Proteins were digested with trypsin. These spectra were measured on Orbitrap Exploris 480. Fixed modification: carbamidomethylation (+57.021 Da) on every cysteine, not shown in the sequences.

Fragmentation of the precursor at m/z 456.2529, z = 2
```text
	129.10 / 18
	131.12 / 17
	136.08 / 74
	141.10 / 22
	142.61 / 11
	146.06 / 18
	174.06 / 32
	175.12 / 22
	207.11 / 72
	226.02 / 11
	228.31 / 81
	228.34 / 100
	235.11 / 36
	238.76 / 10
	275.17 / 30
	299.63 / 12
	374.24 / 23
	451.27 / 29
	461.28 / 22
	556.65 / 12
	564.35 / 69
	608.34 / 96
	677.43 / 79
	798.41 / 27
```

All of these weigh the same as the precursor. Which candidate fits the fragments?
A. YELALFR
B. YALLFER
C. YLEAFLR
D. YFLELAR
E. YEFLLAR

Answer: B

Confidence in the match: probable, 90%
Interpreted peaks: 136.08 = imm. Y, 175.12 = y1, 207.11 = a2, 235.11 = b2, 461.28 = b4, 608.34 = b5